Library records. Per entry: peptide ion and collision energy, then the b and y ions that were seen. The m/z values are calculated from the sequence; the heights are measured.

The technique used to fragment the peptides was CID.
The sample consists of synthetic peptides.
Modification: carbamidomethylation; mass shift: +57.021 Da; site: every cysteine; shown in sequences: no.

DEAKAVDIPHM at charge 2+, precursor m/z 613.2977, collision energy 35
245.077 [11] b2,
287.117 [47] y2,
307.661 [1] b6^2,
316.114 [8] b3,
356.178 [1] y6^2,
365.174 [1] b7^2,
384.170 [83] y3,
421.716 [1] b8^2,
444.209 [10] b4,
455.744 [17] y8^2,
470.243 [2] b9^2,
491.263 [73] y9^2,
497.254 [88] y4,
515.246 [18] b5,
538.772 [68] b10^2,
555.784 [22] y10^2,
614.314 [1] b6,
711.349 [42] y6,
729.341 [100] b7,
782.387 [69] y7,
842.425 [57] b8,
910.482 [9] y8,
939.478 [12] b9,
981.519 [5] y9,
1076.537 [1] b10

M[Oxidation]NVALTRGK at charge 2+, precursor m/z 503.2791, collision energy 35
147.113 [1] y1,
204.134 [4] y2,
231.145 [1] y4^2,
262.086 [28] b2,
287.687 [1] y5^2,
323.206 [1] y6^2,
360.235 [8] y3,
361.154 [49] b3,
401.716 [3] b7^2,
429.761 [7] y8^2,
432.191 [11] b4,
461.283 [29] y4,
545.275 [5] b5,
574.367 [29] y5,
645.404 [100] y6,
646.323 [21] b6,
744.473 [29] y7,
802.424 [12] b7,
858.516 [6] y8,
859.445 [6] b8

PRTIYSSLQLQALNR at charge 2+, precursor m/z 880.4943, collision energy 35
254.161 [5] b2,
289.162 [5] y2,
355.209 [32] b3,
402.246 [7] y3,
403.214 [4] b7^2,
421.746 [2] y7^2,
459.756 [9] b8^2,
468.293 [11] b4,
473.283 [23] y4,
478.288 [7] y8^2,
580.327 [7] b10^2,
601.342 [22] y5,
631.356 [19] b5,
644.356 [2] b11^2,
679.875 [40] b12^2,
703.394 [85] y12^2,
714.426 [42] y6,
718.388 [19] b6,
736.417 [3] b13^2,
805.420 [61] b7,
842.484 [43] y7,
918.504 [32] b8,
955.568 [26] y8,
1042.600 [77] y9,
1046.563 [47] b9,
1129.632 [92] y10,
1159.647 [49] b10,
1287.706 [43] b11,
1292.696 [79] y11,
1358.743 [13] b12,
1405.780 [59] y12,
1471.827 [27] b13,
1506.828 [100] y13,
1585.870 [67] b14,
1662.929 [3] y14

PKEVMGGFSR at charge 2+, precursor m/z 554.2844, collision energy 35
175.119 [3] y1,
226.155 [26] b2,
262.135 [2] y5^2,
262.151 [2] y2,
293.157 [1] b5^2,
350.178 [1] b7^2,
355.198 [19] b3,
377.189 [1] y7^2,
409.219 [4] y3,
423.713 [2] b8^2,
454.266 [16] b4,
466.241 [8] y4,
467.229 [2] b9^2,
505.758 [34] y9^2,
523.262 [43] y5,
585.307 [18] b5,
642.328 [4] b6,
654.303 [47] y6,
699.349 [3] b7,
753.371 [41] y7,
846.418 [3] b8,
882.414 [100] y8,
933.450 [5] b9,
1010.509 [3] y9

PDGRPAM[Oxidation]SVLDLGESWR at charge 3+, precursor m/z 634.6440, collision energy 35
181.103 [1] y2^2,
213.087 [4] b2,
224.619 [1] y3^2,
262.135 [2] b5^2,
270.108 [1] b3,
289.140 [1] y4^2,
317.651 [1] y5^2,
361.198 [6] y2,
371.171 [20] b7^2,
374.193 [6] y6^2,
414.687 [12] b8^2,
426.210 [9] b4,
448.230 [32] y3,
464.221 [25] b9^2,
488.248 [12] y8^2,
520.763 [28] b10^2,
523.262 [4] b5,
577.273 [26] y4,
578.277 [100] b11^2,
581.299 [11] y10^2,
594.299 [9] b6,
634.294 [1] y5,
654.816 [8] y11^2,
663.330 [11] b13^2,
690.335 [4] y12^2,
727.851 [10] b14^2,
738.861 [14] y13^2,
741.335 [17] b7,
747.378 [34] y6,
771.367 [5] b15^2,
828.367 [7] b8,
845.422 [30] y15^2,
862.405 [46] y7,
864.406 [10] b16^2,
902.936 [12] y16^2,
927.435 [14] b9,
975.489 [39] y8,
1040.519 [5] b10,
1074.558 [1] y9,
1155.546 [3] b11,
1161.590 [4] y10,
1268.630 [1] b12

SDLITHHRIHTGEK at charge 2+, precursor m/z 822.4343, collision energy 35
316.150 [5] b3,
333.177 [2] y3,
434.225 [15] y4,
480.754 [1] b8^2,
489.267 [2] y8^2,
530.282 [3] b5,
537.296 [1] b9^2,
557.797 [4] y9^2,
571.283 [7] y5,
608.321 [16] y10^2,
656.349 [6] b11^2,
667.341 [8] b6,
684.367 [10] y6,
684.860 [10] b12^2,
721.405 [100] y12^2,
749.381 [32] b13^2,
804.400 [93] b7,
840.469 [18] y7,
960.501 [13] b8,
977.528 [29] y8,
1073.585 [15] b9,
1114.586 [15] y9,
1210.644 [17] b10,
1215.634 [11] y10,
1368.713 [1] b12,
1441.802 [1] y12

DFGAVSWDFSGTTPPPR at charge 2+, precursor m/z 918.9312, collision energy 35
263.103 [1] b2,
272.172 [1] y2,
320.124 [8] b3,
369.224 [4] y3,
391.161 [9] b4,
406.717 [2] y8^2,
466.277 [100] y4,
480.251 [1] y9^2,
490.230 [15] b5,
567.325 [28] y5,
577.262 [4] b6,
630.804 [1] y11^2,
668.373 [5] y6,
723.854 [2] y13^2,
725.394 [21] y7,
759.373 [4] y14^2,
763.341 [11] b7,
787.884 [7] y15^2,
812.426 [15] y8,
861.418 [7] y16^2,
878.368 [36] b8,
959.495 [13] y9,
1025.436 [7] b9,
1074.521 [33] y10,
1112.468 [14] b10,
1169.490 [3] b11,
1260.601 [24] y11,
1270.537 [18] b12,
1347.633 [49] y12,
1371.585 [39] b13,
1446.701 [7] y13,
1468.638 [4] b14,
1517.738 [1] y14,
1565.691 [1] b15

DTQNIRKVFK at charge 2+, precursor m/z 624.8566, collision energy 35
217.082 [1] b2,
294.181 [12] y2,
339.227 [1] y5^2,
345.140 [1] b3,
393.250 [4] y3,
452.790 [3] y7^2,
459.183 [5] b4,
478.270 [18] b8^2,
516.819 [5] y8^2,
521.345 [4] y4,
551.804 [24] b9^2,
567.343 [100] y9^2,
572.267 [7] b5,
677.446 [7] y5,
728.369 [6] b6,
790.530 [6] y6,
856.464 [12] b7,
904.573 [7] y7,
955.532 [29] b8,
1032.631 [2] y8,
1102.600 [13] b9,
1133.679 [1] y9

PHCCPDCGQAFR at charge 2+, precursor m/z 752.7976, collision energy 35
235.119 [33] b2,
322.187 [3] y2,
369.671 [2] y6^2,
393.224 [7] y3,
395.150 [18] b3,
427.185 [1] y7^2,
464.149 [7] b7^2,
492.660 [2] b8^2,
521.283 [4] y4,
555.180 [19] b4,
556.689 [2] b9^2,
578.305 [5] y5,
635.742 [11] y10^2,
665.742 [1] b11^2,
704.271 [89] y11^2,
738.335 [59] y6,
767.260 [28] b6,
853.362 [5] y7,
927.291 [3] b7,
950.415 [67] y8,
984.312 [1] b8,
1110.446 [64] y9,
1112.371 [8] b9,
1183.408 [5] b10,
1270.476 [100] y10,
1330.476 [7] b11,
1407.535 [2] y11

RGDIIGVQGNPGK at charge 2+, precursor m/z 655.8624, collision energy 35
204.134 [3] y2,
214.130 [1] b2,
301.187 [40] y3,
306.677 [1] b6^2,
329.157 [15] b3,
356.211 [1] b7^2,
415.230 [2] y4,
420.240 [1] b8^2,
435.246 [1] y9^2,
442.241 [6] b4,
448.751 [1] b9^2,
472.251 [9] y5,
491.788 [1] y10^2,
505.773 [1] b10^2,
549.301 [1] y11^2,
554.299 [1] b11^2,
555.325 [16] b5,
600.310 [8] y6,
612.346 [9] b6,
699.378 [2] y7,
711.415 [31] b7,
756.400 [9] y8,
839.473 [23] b8,
869.484 [4] y9,
896.495 [11] b9,
982.568 [23] y10,
1010.538 [100] b10,
1097.595 [1] y11,
1107.591 [1] b11,
1154.616 [2] y12,
1164.612 [9] b12

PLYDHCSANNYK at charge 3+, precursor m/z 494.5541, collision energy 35
147.113 [1] y1,
155.592 [1] y2^2,
211.144 [7] b2,
305.153 [1] y5^2,
310.176 [1] y2,
313.650 [7] b5^2,
348.669 [1] y6^2,
374.207 [2] b3,
393.666 [10] b6^2,
424.219 [1] y3,
428.685 [18] y7^2,
437.182 [3] b7^2,
472.700 [1] b8^2,
497.214 [4] y8^2,
529.722 [2] b9^2,
538.262 [3] y4,
554.727 [6] y9^2,
586.743 [6] b10^2,
609.299 [7] y5,
626.293 [9] b5,
636.259 [100] y10^2,
668.275 [2] b11^2,
692.801 [25] y11^2,
696.331 [16] y6,
786.324 [1] b6,
856.362 [7] y7,
873.356 [1] b7,
944.393 [1] b8,
993.421 [1] y8,
1058.436 [1] b9,
1108.448 [1] y9,
1172.479 [1] b10

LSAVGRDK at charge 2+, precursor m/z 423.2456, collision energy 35
147.113 [65] y1,
201.123 [67] b2,
238.135 [1] y4^2,
262.140 [10] y2,
272.160 [7] b3,
292.679 [12] b6^2,
323.188 [63] y6^2,
350.193 [7] b7^2,
366.704 [62] y7^2,
418.241 [1] y3,
428.250 [1] b5,
475.262 [8] y4,
574.331 [5] y5,
584.352 [31] b6,
645.368 [100] y6,
699.378 [45] b7,
732.400 [58] y7

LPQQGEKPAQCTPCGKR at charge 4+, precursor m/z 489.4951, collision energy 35
152.111 [1] y2^2,
175.119 [7] y1,
211.144 [11] b2,
240.127 [7] y6^3,
260.637 [3] y4^2,
293.471 [1] y7^3,
303.214 [3] y2,
309.163 [24] y5^2,
336.157 [1] y8^3,
339.203 [6] b3,
359.687 [7] y6^2,
359.836 [7] y9^3,
360.235 [17] y3,
392.187 [88] y10^3,
434.885 [19] y11^3,
439.702 [8] y7^2,
439.740 [8] b8^2,
467.261 [33] b4,
477.899 [41] y12^3,
496.906 [33] y13^3,
503.731 [7] y8^2,
520.266 [8] y4,
524.283 [11] b5,
539.593 [61] y14^3,
587.776 [100] y10^2,
594.287 [2] b16^3,
617.319 [70] y5,
619.303 [22] b11^2,
651.824 [13] y11^2,
653.325 [36] b6,
669.827 [12] b12^2,
718.354 [6] b13^2,
718.366 [6] y6,
744.856 [13] y13^2,
781.420 [18] b7,
798.369 [1] b14^2,
808.885 [17] y14^2,
878.397 [5] y7,
878.473 [5] b8,
890.927 [1] b16^2,
921.441 [1] y16^2,
1006.456 [1] y8,
1077.493 [1] y9,
1077.569 [1] b10